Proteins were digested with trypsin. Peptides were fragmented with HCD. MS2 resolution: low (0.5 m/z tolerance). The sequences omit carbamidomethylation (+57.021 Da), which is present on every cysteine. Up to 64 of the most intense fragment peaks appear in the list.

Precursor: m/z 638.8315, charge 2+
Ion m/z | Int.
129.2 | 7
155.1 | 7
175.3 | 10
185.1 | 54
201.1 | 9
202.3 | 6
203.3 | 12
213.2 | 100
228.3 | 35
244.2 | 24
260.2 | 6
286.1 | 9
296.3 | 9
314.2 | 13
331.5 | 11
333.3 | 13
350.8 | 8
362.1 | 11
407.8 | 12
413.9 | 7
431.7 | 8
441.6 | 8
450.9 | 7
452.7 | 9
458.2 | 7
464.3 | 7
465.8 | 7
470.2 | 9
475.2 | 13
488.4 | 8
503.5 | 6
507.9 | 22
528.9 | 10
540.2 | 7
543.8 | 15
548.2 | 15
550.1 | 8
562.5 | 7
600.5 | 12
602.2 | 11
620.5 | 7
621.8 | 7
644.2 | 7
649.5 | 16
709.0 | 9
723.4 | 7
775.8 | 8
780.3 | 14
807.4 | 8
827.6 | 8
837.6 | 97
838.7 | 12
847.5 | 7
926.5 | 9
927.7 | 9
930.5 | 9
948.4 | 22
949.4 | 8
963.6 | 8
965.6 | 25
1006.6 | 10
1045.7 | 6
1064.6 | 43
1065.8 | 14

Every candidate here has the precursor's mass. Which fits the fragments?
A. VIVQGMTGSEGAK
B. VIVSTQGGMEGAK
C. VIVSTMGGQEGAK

A
For the b and y ions, the match counts are 7 for A, 5 for B and 3 for C.

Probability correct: 99%
Fragment ions:
* 548.2 = y(6)
* 649.5 = y(7)
* 780.3 = y(8)
* 837.6 = y(9)
* 965.6 = y(10)
* 1064.6 = y(11)
* 213.2 = b(2)
* 129.2 = y(1)-H2O
* 948.4 = y(10)-NH3
* 185.1 = a(2)
* 838.7 = y(9) 13C
* 949.4 = y(10)-NH3 13C